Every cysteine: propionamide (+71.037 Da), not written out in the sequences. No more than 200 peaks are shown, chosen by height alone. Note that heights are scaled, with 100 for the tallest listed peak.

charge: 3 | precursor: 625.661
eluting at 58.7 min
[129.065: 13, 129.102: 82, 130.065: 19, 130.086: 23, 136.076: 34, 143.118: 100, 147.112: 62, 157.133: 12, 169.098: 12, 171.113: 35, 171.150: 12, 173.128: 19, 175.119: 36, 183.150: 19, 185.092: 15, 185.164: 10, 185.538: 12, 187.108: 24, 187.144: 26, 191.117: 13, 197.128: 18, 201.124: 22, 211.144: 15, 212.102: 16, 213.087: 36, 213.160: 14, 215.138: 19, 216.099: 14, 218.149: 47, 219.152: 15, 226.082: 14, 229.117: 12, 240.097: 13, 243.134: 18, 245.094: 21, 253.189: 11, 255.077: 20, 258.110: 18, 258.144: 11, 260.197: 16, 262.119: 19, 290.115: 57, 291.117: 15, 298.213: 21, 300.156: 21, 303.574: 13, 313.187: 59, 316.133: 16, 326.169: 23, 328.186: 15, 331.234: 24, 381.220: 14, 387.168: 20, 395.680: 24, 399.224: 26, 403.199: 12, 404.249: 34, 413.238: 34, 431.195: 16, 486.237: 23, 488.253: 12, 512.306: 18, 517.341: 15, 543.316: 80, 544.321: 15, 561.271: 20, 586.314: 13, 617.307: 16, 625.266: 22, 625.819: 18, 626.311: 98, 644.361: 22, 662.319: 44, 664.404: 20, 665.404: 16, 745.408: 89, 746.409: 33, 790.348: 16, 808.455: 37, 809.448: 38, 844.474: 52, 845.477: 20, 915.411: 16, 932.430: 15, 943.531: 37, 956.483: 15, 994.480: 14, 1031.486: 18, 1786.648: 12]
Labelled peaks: 147.112 = y1 +K, 218.149 = y2 +A, 331.234 = y3 +I, 543.316 = y5 +PD, 644.361 = y6 +T, 745.408 = y7 +T, 844.474 = y8 +V, 943.531 = y9 +V, 171.113 = b2 +GI, 790.348 = b8, 932.430 = b10 +AA, 1031.486 = b11 +V, 129.102 = y1-H2O, 130.086 = y1-NH3, 201.124 = y2-NH3, 915.411 = b10-NH3, 143.118 = a2, 290.115 = int M(ox)AA, 300.156 = int TTP, 316.133 = int PM(ox)A, 326.169 = int PDI, 387.168 = int PM(ox)AA, 399.224 = int VTTP, 486.237 = int PM(ox)AAV, 219.152 = y2 isotope, 291.117 = int M(ox)AA isotope, 544.321 = y5 isotope, 746.409 = y7 isotope, 845.477 = y8 isotope
Peptide call: GIGNGFPM(ox)AAVVTTPDIAK
Confidence in the match: 0.99
PTMs: oxidation on M8
Formula: C83H135N21O26S
Calculated mass: 1873.9608 Da
Cleavages seen: 10 of 18
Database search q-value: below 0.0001
Source protein: Alanine--glyoxylate aminotransferase 2, mitochondrial (AGXT2, Q17QF0)
Location: 351-369
Species: Bos taurus
Order not fixed by the main ion series: G1-I2, G3-M8, P15-D16

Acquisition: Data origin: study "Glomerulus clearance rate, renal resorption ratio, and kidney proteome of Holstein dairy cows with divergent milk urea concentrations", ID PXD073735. The sample material stems from Bos taurus. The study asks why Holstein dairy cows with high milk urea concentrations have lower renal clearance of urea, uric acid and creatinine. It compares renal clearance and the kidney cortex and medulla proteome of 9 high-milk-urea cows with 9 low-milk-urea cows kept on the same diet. Recorded for this sample: strain: German Holstein; material: kidney cortex and medulla; medium: total mixed ration, 15% crude protein. Protein cleavage by trypsin. Acquired on Q Exactive HF.